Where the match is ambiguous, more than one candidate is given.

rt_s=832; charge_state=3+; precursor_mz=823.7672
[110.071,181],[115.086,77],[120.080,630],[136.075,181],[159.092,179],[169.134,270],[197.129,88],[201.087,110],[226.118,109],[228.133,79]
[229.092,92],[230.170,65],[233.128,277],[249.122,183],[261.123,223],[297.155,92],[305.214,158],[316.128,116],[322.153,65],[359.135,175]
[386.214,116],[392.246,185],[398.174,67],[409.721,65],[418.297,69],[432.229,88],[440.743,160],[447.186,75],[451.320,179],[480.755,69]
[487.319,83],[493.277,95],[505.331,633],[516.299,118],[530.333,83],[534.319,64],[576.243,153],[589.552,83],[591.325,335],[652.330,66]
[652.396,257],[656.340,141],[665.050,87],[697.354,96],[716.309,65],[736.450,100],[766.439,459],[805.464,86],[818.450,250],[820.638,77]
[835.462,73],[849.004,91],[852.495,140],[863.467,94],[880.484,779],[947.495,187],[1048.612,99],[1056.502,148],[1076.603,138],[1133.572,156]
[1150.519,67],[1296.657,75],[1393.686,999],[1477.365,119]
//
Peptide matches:
#1 [TMTpro]-SLFNNPVPYWEVQPATFR, 0.99
Precursor mass error: -0.6 ppm
Share of listed intensity explained: 71%
Backbone bonds with an ion: 10 of 17
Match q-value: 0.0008
Organism: Homo sapiens
Assignments: 120.08 is immonium F; 136.08 is immonium Y; 159.09 is immonium W; 169.13 is int(PV-CO); 197.13 is int(PV); 226.12 is int(QP); 228.13 is int(VQ); 229.09 is int(NN); 233.13 is int(PY-CO); 249.12 is int(TF); 261.12 is int(PY); 297.16 is int(QPA); 305.21 is whole tag; 316.13 is int(WE); 392.25 is b1; 487.32 is b2-H2O; 505.33 is b2; 576.24 is int(PYWE); 591.33 is y5; 652.40 is b3; 697.35 is y11^2; 766.44 is b4; 818.45 is y7; 852.50 is a5; 863.47 is b5-NH3; 880.48 is b5; 947.50 is y8; 1048.61 is a7; 1076.60 is b7; 1133.57 is y9; 1393.69 is y11

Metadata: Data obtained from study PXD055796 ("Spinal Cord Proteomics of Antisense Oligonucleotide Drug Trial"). The sample derives from Homo sapiens. Recorded for this sample: run type: fraction series; material: spinal cord tissue; extract: high-pH reversed-phase peptide fraction; fraction: 23. Digestion protease: trypsin. Spectra from Orbitrap Astral, fragmentation method HCD.